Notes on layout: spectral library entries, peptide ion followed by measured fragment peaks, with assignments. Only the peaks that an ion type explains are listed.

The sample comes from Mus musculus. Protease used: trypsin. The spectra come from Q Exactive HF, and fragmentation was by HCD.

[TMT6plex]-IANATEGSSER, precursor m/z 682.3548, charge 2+
```
158.092 [14] [y1-NH3]
175.119 [53] [y1]
186.087 [7] [internal AN]
189.087 [4] [internal SE-CO]
199.072 [2] [internal SE-H2O]
217.082 [6] [internal SE]
230.170 [100] [cleaved tag]
231.098 [3] [internal TE]
257.124 [4] [internal ANA]
270.108 [2] [internal TEG-H2O]
287.135 [6] [y2-NH3]
288.119 [2] [internal TEG]
304.161 [5] [y2]
315.259 [32] [a1]
343.254 [26] [b1]
374.167 [6] [y3-NH3]
386.296 [3] [a2]
391.193 [4] [y3]
414.291 [15] [b2]
478.225 [3] [y4]
500.339 [3] [a3]
518.221 [4] [y5-NH3]
528.335 [21] [b3]
535.247 [30] [y5]
571.377 [6] [a4]
599.372 [16] [b4]
664.290 [5] [y6]
672.424 [3] [a5]
700.420 [10] [b5]
765.337 [5] [y7]
801.467 [3] [a6]
829.462 [7] [b6]
836.374 [7] [y8]
886.484 [6] [b7]
933.391 [4] [y9-NH3]
945.521 [3] [a8]
950.417 [7] [y9]
973.516 [4] [b8]
1003.444 [3] [y10-H2O]
1021.455 [22] [y10]
```
Confidence in the match: near certain